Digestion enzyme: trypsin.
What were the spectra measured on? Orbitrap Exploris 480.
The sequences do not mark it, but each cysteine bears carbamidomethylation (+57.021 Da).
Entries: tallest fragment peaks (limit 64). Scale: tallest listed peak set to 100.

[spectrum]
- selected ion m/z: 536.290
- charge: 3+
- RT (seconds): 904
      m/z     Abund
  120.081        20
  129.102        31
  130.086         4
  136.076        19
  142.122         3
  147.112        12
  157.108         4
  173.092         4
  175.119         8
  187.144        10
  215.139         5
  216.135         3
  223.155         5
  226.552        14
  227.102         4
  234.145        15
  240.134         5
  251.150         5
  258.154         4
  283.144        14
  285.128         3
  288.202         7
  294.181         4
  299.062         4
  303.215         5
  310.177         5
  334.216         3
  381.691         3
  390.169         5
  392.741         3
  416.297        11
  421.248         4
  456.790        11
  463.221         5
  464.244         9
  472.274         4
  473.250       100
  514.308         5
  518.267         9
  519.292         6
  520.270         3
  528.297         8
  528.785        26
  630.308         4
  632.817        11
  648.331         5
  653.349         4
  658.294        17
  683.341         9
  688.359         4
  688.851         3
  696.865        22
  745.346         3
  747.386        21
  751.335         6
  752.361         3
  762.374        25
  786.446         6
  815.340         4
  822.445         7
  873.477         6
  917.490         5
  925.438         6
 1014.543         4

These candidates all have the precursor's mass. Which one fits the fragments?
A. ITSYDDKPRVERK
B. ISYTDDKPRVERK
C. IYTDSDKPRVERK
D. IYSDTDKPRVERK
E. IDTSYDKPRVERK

Answer: A

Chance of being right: 99%
Peaks accounted for: y1-H2O 129.102, y11++ 696.865, y12++ 747.386, imm(Y) 136.076, y1 147.112, y7++ 456.790, a2 187.144, y8++ 514.308, y2 303.215, b2 215.139, y10++ 653.349, y11-NH3++ 688.359, y1-NH3 130.086, y6++ 392.741